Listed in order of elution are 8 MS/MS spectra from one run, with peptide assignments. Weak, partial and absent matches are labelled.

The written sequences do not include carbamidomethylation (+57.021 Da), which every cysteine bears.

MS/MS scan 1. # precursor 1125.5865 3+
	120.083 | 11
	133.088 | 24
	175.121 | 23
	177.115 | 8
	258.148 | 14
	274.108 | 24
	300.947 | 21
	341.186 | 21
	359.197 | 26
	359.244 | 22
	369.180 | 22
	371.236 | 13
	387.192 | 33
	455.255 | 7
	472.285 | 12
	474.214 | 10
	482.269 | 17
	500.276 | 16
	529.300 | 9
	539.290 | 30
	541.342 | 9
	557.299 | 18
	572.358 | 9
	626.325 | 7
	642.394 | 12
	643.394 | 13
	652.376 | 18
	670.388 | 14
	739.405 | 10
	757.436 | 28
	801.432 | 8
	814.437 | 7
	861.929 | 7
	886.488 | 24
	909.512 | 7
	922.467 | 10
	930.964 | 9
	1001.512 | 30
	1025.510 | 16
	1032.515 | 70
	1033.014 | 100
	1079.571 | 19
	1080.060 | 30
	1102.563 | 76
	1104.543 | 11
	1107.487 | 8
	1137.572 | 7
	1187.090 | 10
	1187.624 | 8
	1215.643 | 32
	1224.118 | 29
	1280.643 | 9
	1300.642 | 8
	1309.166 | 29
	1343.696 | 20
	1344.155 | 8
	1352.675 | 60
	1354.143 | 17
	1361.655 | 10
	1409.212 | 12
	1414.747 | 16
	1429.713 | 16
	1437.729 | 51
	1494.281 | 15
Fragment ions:
175.121: y1 +R
359.244: y3 +AL
572.358: y5 +NV
643.394: y6 +A
757.436: y7 +N
886.488: y8 +E
1001.512: y9 +D
1102.563: y10 +T
1215.643: y11 +L
1343.696: y12 +Q
1414.747: y13 +A
1079.571: y19²⁺
1224.118: y22²⁺ +SSD
1280.643: y23²⁺ +I
1309.166: y24²⁺ +G
1352.675: y25²⁺ +S
1409.212: y26²⁺ +L
1437.729: y27²⁺ +G
1494.281: y28²⁺ +L
274.108: b3 +ESG
387.192: b4 +L
500.276: b5 +L
557.299: b6 +G
670.388: b7 +L
814.437: b9 +SG
930.964: b18²⁺
1080.060: b21²⁺ +VAQ
1344.155: y25-NH3²⁺
369.180: b4-H2O
482.269: b5-H2O
539.290: b6-H2O
652.376: b7-H2O
739.405: b8-H2O
909.512: b10-H2O
1300.642: b25-NH3²⁺
359.197: a4
472.285: a5
529.300: a6
258.148: internal SGL
371.236: internal SGLL
Suggested sequence: ESGLLGLSGISSDMRDLEVAQLTDENANVALR with an M+1 precursor
Assignment confidence: near certain, 99%
Lower-ranked matches: -

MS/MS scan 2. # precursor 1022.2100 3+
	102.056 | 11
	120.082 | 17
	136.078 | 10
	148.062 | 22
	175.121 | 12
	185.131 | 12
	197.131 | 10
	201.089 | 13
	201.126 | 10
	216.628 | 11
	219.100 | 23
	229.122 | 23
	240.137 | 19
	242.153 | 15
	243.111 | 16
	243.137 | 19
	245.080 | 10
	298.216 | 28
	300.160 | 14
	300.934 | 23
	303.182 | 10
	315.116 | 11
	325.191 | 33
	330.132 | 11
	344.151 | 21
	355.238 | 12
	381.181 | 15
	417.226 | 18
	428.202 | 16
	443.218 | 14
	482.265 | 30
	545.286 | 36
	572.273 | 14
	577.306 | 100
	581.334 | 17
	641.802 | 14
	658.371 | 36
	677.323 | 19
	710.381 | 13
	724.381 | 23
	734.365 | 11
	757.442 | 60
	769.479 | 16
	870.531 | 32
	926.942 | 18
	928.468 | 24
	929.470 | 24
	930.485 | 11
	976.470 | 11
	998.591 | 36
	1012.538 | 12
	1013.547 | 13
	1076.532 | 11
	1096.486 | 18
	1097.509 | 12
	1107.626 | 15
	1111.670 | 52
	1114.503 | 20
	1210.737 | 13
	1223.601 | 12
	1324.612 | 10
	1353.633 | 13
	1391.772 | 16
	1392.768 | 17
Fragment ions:
175.121: y1 +R
303.182: y3 +GA
417.226: y4 +N
545.286: y5 +Q
658.371: y6 +L
757.442: y7 +V
870.531: y8 +I
998.591: y9 +Q
1111.670: y10 +L
1210.737: y11 +V
245.080: b2 +ED
344.151: b3 +V
443.218: b4 +V
1096.486: b9
926.942: b17²⁺
976.470: b18²⁺ +V
102.056: a1
243.111: internal NGA
355.238: internal LQI
Suggested sequence: EDVVEINCHGGITSVNQVLQIVLQNGAR with an M+2 precursor
Assignment confidence: likely, 80%
Lower-ranked matches: EDVVEINCHGGITSVNQVLQLVLQNGAR with an M+2 precursor (long shot, 15%)

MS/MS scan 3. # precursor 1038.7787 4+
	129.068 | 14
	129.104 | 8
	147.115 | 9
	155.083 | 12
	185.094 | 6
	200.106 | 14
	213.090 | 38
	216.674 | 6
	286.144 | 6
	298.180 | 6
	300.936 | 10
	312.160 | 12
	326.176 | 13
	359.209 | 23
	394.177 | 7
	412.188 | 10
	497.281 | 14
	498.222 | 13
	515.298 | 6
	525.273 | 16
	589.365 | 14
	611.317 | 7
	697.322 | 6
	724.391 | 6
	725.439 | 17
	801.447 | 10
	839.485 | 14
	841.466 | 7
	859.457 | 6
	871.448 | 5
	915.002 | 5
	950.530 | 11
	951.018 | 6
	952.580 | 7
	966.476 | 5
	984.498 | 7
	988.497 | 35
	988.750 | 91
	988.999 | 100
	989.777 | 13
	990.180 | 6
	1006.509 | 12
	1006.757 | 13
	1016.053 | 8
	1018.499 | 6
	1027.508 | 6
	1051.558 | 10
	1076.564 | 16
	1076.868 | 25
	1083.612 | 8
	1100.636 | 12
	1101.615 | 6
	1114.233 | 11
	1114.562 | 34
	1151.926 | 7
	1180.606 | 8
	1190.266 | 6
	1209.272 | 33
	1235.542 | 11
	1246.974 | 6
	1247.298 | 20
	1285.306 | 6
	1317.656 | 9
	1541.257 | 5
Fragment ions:
147.115: y1 +K
589.365: y5
801.447: y7 +PD
1100.636: y10 +SIV
841.466: y16²⁺
915.002: y17²⁺ +F
950.530: y18²⁺ +A
1016.053: y19²⁺ +M
1051.558: y20²⁺ +A
1180.606: y22²⁺ +EE
1027.508: y29³⁺
1114.233: y31³⁺ +LF
1151.926: y32³⁺ +I
1190.266: y33³⁺ +D
1209.272: y34³⁺ +G
1246.974: y35³⁺ +I
1285.306: y36³⁺ +D
1317.656: y37³⁺ +P
988.497: y37⁴⁺
129.068: b2 +AG
200.106: b3 +A
412.188: b5 +PD
525.273: b6 +I
697.322: b8 +GD
129.104: y1-H2O
1083.612: y10-NH3
394.177: b5-H2O
497.281: a6
286.144: internal DIG
312.160: internal VPD
326.176: internal PDI
498.222: internal PDIGD
988.750: y37⁴⁺ 13C
988.999: y37⁴⁺ 13C2
1114.562: y31³⁺ 13C
1247.298: y35³⁺ 13C
Suggested sequence: AGAPDIGDILFDAGFDSKEEAMAFGVRPGDSIVPDVETIK with an M+2 precursor
Assignment confidence: very likely, 90%
Lower-ranked matches: -

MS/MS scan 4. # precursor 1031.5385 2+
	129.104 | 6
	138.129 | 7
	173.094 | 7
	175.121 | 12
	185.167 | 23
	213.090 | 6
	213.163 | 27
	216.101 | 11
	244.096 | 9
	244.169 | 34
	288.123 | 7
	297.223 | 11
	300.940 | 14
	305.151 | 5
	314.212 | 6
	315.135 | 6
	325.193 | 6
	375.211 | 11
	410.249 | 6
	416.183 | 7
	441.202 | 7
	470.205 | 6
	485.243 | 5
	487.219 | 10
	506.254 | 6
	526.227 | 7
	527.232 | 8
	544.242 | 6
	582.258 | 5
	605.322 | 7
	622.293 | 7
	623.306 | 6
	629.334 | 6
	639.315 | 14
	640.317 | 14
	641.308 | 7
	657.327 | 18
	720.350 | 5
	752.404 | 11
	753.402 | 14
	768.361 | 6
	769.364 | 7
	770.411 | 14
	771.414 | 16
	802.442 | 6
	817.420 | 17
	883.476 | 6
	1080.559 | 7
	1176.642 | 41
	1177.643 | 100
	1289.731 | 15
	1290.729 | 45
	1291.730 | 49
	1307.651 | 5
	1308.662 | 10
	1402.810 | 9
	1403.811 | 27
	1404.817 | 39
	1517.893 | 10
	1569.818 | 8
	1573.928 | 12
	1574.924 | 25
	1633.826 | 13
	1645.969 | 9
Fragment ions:
244.169: y2 +PK
375.211: y3 +M
506.254: y4 +M
605.322: y5 +V
720.350: y6 +D
1307.651: y11
213.163: b2 +IV
314.212: b3 +T
129.104: y1-H2O
623.306: b6-H2O
185.167: a2
1308.662: y11 13C
Suggested sequence: IVTN(+0.98)PDIDLM(+15.99)VLDVMMPK with an M+1 precursor
Assignment confidence: toss-up, 60%
Lower-ranked matches: IVTNPDIDLM(+15.99)VLDVMMPK with an M+2 precursor (long shot, 30%)

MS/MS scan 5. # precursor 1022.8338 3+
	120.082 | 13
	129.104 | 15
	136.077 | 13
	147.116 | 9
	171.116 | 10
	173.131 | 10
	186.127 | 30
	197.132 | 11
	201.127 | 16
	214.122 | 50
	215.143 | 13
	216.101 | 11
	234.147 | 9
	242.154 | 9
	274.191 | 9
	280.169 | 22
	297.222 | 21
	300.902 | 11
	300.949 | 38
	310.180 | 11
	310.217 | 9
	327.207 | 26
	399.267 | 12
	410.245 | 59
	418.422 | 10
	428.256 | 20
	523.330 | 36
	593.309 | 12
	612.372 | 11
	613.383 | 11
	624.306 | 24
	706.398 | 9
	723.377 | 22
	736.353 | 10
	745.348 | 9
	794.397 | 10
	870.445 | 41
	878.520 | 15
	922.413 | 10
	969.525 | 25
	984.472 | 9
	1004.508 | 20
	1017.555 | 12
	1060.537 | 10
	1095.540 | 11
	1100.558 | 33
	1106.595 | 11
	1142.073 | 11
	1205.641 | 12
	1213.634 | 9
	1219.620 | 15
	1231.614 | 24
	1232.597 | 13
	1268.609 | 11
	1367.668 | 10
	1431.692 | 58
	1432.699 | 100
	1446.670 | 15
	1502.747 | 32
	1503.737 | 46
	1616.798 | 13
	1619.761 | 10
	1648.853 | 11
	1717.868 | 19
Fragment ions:
147.116: y1 +K
310.180: y2 +Y
624.306: y5 +NEA
723.377: y6 +V
870.445: y7 +F
969.525: y8 +V
1100.558: y9 +M
1231.614: y10 +M
201.127: b2 +VT
129.104: y1-H2O
745.348: b13-NH3²⁺
173.131: a2
120.082: Imm-F
136.077: Imm-Y
Suggested sequence: VTEDYQSLHFNTAISQMMVFVNEAYK with an M+1 precursor
Assignment confidence: very likely, 85%
Lower-ranked matches: -

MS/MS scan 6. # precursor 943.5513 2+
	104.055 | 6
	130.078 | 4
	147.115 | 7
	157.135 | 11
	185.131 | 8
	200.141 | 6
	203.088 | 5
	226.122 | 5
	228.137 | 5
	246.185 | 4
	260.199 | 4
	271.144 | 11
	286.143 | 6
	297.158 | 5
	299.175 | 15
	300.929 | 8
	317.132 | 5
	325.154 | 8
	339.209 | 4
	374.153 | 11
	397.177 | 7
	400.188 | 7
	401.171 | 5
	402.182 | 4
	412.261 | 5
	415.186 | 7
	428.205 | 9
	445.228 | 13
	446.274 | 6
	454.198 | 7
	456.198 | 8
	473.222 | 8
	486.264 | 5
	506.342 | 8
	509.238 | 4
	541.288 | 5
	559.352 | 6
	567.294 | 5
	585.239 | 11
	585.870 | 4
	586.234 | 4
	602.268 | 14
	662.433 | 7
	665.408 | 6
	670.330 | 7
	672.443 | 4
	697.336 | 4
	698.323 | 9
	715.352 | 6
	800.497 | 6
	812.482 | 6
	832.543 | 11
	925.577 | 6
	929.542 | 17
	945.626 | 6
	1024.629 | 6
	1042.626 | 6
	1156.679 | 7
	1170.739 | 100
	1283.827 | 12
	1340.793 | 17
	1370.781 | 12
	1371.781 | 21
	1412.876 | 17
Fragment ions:
147.115: y1 +K
246.185: y2 +V
506.342: y4 +FL
662.433: y6 +GV
832.543: y8 +GL
945.626: y9 +L
1170.739: y11 +PQ
585.870: y11²⁺
1283.827: y12 +I
1412.876: y13 +E
203.088: b2 +MA
317.132: b3 +N
374.153: b4 +G
473.222: b5 +V
602.268: b6 +E
715.352: b7 +I
456.198: b5-NH3
585.239: b6-NH3
697.336: b7-H2O
698.323: b7-NH3
445.228: a5
226.122: internal PQ
228.137: internal GLG
271.144: internal NGV
286.143: internal GVE
299.175: internal QLG
339.209: internal IPQ
400.188: internal NGVE
412.261: internal QLGL
104.055: Imm-M
Suggested sequence: MANGVEIPQLGLGVFLVK with an M+1 precursor
Assignment confidence: near certain, 99%
Lower-ranked matches: -

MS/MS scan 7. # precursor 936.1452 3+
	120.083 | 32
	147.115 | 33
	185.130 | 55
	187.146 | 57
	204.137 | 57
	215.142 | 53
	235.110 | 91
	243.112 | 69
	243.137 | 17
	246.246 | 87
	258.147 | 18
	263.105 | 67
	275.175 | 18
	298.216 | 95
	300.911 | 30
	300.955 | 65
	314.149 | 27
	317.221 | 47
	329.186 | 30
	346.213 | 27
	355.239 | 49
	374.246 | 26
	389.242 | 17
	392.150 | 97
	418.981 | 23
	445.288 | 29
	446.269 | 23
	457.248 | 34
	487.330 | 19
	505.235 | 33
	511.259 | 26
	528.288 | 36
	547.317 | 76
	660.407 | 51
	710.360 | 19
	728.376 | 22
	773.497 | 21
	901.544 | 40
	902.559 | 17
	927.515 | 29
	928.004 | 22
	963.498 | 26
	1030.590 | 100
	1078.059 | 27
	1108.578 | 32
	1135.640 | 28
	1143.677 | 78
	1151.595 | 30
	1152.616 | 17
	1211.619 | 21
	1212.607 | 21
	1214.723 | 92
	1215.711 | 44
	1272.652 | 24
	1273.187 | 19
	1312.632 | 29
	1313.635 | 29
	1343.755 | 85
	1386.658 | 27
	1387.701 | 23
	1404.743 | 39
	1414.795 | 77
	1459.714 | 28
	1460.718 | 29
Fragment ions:
147.115: y1 +K
389.242: y3 +IE
1108.578: y9
1386.658: y11 +DY
928.004: y15²⁺
963.498: y16²⁺ +A
1078.059: y18²⁺ +TQ
1151.595: y19²⁺ +F
1272.652: y21²⁺ +EL
263.105: b2 +DF
392.150: b3 +E
505.235: b4 +L
258.147: y2-H2O
235.110: a2
120.083: Imm-F
Suggested sequence: DFELFTQAELLLDYPN(+0.98)HQEIIEK
Assignment confidence: likely, 70%
Lower-ranked matches: DFELFTQAELLLDYPNHQ(+0.98)EIIEK (long shot, 15%)

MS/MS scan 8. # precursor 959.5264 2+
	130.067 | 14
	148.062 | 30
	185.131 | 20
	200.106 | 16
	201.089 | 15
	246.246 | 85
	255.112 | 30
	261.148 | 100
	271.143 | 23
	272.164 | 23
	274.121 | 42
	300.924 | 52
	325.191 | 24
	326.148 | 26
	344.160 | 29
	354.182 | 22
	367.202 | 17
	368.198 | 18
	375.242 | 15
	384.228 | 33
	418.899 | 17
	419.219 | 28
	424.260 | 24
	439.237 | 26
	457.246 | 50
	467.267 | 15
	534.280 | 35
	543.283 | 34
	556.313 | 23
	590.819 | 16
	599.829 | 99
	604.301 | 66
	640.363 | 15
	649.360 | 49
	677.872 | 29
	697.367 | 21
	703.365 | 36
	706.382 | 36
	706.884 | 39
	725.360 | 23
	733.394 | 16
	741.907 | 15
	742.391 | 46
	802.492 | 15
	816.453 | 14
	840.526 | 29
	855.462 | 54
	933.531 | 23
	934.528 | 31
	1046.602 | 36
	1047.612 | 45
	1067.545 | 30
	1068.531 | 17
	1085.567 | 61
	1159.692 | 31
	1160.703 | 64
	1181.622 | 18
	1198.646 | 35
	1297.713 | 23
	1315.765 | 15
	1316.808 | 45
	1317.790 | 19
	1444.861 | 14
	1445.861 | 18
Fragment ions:
375.242: y3 +TVR
802.492: y7
933.531: y8 +M
467.267: y8²⁺
1046.602: y9 +L
1159.692: y10 +L
1315.765: y12 +GV
274.121: b2 +SW
934.528: y8 13C
1047.612: y9 13C
1160.703: y10 13C
Suggested sequence: SWAEQGVLLMNTVLTVR with an M+1 precursor
Assignment confidence: toss-up, 50%
Lower-ranked matches: SWAEQ(+0.98)GVLLMNTVLTVR (long shot, 10%)

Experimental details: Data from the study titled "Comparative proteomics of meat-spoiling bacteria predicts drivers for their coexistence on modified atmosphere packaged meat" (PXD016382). Digestion enzyme: trypsin. The measurements used Q Exactive HF-X as the mass spectrometer and HCD for fragmentation.